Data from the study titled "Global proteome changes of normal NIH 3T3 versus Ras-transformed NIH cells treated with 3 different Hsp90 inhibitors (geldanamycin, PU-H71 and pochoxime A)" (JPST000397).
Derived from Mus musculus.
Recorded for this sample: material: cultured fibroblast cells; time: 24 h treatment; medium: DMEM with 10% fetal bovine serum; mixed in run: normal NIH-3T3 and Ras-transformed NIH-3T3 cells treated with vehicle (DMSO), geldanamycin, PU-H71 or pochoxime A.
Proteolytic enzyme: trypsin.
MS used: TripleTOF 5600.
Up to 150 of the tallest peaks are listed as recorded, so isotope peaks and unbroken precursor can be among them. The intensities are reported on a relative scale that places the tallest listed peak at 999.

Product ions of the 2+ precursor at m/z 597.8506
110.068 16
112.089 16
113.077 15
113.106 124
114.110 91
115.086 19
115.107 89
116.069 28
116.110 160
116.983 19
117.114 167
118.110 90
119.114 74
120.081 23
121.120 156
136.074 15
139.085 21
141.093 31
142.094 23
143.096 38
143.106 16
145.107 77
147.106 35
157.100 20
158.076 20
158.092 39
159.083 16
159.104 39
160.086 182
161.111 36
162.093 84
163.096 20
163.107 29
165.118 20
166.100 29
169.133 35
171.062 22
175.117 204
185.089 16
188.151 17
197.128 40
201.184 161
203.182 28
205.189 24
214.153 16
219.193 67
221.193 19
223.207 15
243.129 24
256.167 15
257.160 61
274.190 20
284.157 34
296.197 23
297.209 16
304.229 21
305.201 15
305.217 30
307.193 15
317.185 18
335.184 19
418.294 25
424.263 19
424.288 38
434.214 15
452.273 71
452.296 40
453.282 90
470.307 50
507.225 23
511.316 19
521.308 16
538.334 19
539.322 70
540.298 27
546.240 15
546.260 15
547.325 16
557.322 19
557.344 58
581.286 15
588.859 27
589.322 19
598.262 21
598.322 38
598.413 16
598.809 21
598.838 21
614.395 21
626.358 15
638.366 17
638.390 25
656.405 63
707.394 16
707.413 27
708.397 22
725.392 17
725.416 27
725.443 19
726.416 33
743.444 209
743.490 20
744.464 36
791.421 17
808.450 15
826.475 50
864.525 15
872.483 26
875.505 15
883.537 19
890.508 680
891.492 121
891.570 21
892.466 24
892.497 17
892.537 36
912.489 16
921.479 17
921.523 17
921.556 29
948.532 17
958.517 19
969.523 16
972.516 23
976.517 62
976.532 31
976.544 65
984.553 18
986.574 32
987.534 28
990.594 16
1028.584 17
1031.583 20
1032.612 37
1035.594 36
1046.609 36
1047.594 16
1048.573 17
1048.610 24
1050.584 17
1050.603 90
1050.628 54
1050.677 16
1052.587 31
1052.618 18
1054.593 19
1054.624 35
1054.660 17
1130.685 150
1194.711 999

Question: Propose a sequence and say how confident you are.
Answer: (itraq8)-FSVSPVVR
Estimated confidence: probable, 90%
Competing matches: none close

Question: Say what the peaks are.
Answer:
Imm-R-17	112.09
tag reporter	113.11
tag reporter	114.11
tag reporter	115.11
tag reporter	116.11
tag reporter	117.11
tag reporter	118.11
tag reporter	119.11
tag reporter	121.12
y1-17	158.09
y1	175.12
y2-17	257.16
y2	274.19
int. PVV	296.20
a1	424.29
b1	452.27
y4-18	452.30
y4-17	453.28
y4	470.31
a2	511.32
b2-18	521.31
b2	539.32
y5	557.34
parent-18^2+	588.86
b3	638.39
y6	656.41
b4-18	707.41
b4	725.42
y7-18	725.44
y7-17	726.42
y7	743.44
b6	921.52
parent	1194.71

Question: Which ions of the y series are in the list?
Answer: y1, y2, y4, y5, y6 and y7.